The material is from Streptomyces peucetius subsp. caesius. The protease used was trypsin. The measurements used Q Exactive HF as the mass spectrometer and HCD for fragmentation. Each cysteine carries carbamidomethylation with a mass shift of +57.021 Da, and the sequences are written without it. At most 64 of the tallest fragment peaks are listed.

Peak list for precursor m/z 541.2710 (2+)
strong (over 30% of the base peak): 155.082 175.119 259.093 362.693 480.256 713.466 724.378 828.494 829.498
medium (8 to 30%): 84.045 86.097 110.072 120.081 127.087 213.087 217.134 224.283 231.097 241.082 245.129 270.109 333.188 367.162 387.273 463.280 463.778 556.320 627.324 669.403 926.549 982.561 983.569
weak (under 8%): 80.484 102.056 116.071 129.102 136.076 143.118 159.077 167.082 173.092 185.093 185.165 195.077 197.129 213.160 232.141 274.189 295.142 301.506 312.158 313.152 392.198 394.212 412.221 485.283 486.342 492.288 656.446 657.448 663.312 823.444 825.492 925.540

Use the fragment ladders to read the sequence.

Since the precursor at m/z 541.2710 has charge 2+, its neutral mass is 1080.527 Da.

y ions in order from the C-terminus, measured from water plus a proton (19.018):
y1 175.119: +156.101 = R
y2 232.141: +57.022 = G
y3 333.188: +101.047 = T
y4 480.256: +147.068 = F
y5 627.324: +147.068 = F
y6 724.378: +97.054 = P
y7 823.444: +99.066 = V
From the end of the y ladder to the whole peptide (MH+): 258.09 = perhaps E + E

That gives <gap 258.09>VPFFTGR; these steps do not settle the rest.

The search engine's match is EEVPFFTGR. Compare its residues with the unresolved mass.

EE weighs 258.085, for the gap of 258.09.
Whole peptide: calculated 1080.524 Da, measured 1080.527.

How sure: 99%
Annotation:
  175.119 y1
  232.141 y2
  333.188 y3
  480.256 y4
  627.324 y5
  724.378 y6
  362.693 y6^2
  823.444 y7
  259.093 b2
  241.082 b2-H2O
  102.056 a1
  231.097 a2
  392.198 int(PFF)
  84.045 immonium E-H2O
  120.081 immonium F